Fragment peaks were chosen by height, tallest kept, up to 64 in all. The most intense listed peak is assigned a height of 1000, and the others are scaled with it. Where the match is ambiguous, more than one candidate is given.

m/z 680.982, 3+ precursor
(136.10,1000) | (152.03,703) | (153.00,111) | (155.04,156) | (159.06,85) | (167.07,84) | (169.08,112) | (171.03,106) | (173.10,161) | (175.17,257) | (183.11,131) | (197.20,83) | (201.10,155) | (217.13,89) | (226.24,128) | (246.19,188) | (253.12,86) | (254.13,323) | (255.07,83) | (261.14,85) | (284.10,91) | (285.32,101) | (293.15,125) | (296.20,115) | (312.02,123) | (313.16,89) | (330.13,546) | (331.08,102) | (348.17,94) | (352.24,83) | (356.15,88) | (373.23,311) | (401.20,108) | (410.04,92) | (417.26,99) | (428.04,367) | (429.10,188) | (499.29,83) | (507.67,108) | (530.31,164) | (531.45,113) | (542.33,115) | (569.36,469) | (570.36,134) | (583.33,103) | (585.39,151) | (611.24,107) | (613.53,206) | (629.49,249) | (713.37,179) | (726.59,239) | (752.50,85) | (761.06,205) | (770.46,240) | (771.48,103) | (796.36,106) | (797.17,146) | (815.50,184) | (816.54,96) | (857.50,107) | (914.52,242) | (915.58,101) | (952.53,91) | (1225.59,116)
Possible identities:
1. S[Phospho]MEVLSITDAGSGGSPVPTR | about even
2. SMEVLS[Phospho]ITDAGSGGSPVPTR | less likely
3. SMEVLSIT[Phospho]DAGSGGSPVPTR | less likely
Localization is not certain.
Source protein: Serine/threonine-protein kinase BRSK1 (Brsk1, Q5RJI5)
Location: 399-418
What each peak is (first sequence):
m/z 175.17: y1
m/z 373.23: y3
m/z 569.36: y5
m/z 285.32: y5++
m/z 713.37: y7
m/z 770.46: y8
m/z 857.50: y9
m/z 914.52: y10
m/z 428.04: b3
m/z 201.10: b2-H3PO4
m/z 330.13: b3-H3PO4
m/z 570.36: y5 M+1
m/z 771.48: y8 M+1
m/z 915.58: y10 M+1

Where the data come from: The biological material was derived from Mus musculus. Analysis was carried out on Orbitrap Fusion Lumos. Low-resolution MS/MS; allow 0.5 m/z on fragment masses.